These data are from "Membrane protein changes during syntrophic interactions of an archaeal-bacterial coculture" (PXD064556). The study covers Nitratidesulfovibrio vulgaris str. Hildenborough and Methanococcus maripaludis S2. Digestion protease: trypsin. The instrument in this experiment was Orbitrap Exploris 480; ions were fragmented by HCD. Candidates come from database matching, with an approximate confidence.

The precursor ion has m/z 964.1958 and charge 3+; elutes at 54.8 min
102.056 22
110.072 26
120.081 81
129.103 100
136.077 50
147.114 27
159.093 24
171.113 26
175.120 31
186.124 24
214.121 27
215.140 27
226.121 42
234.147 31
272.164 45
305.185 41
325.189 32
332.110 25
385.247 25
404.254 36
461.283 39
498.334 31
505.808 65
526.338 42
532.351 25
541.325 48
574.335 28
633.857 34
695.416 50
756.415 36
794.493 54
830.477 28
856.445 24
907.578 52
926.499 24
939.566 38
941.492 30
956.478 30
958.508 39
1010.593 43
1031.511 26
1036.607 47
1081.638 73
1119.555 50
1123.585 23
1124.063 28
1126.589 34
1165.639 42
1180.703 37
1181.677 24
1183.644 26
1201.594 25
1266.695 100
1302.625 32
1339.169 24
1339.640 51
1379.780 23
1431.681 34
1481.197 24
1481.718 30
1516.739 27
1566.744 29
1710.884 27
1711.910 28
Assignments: 147.114 is y1+ +K | 234.147 is y2+ +S | 305.185 is y3+ +A | 404.254 is y4+ +V | 532.351 is y5+ +K | 695.416 is y6+ +Y | 794.493 is y7+ +V | 907.578 is y8+ +I | 1036.607 is y9+ +E | 1165.639 is y10+ +E | 1266.695 is y11+ +T | 633.857 is y11++ | 1379.780 is y12+ +I | 1710.884 is y15+ +SDE | 1126.589 is y21++ | 526.338 is b5+ | 939.566 is b9+ | 1010.593 is b10+ +A | 505.808 is b10++ | 1081.638 is b11+ +A | 541.325 is b11++ | 1180.703 is b12+ +V | 756.415 is b15++ +SDE | 129.103 is y1-H2O+ | 574.335 is y10-H2O++ | 461.283 is b9-H2O++ | 958.508 is prec-NH3+++ | 171.113 is int. AV | 186.124 is int. NV-CO | 214.121 is int. NV | 215.140 is int. IT | 332.110 is int. SDE | 102.056 is imm. E | 136.077 is imm. Y
Candidate: KAINVLQTAAAVSDEITEEIVYKVASK [0.90]
PTMs: none | Chemical formula: C128H216N32O43 | Precursor error: -1.5 ppm | Backbone bonds with an ion: 18 of 26 | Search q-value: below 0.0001 | Source protein: Replication factor C small subunit (rfcS, Q6M044) | Position in protein: 197-223 | Precursor neutral mass: 2889.566 Da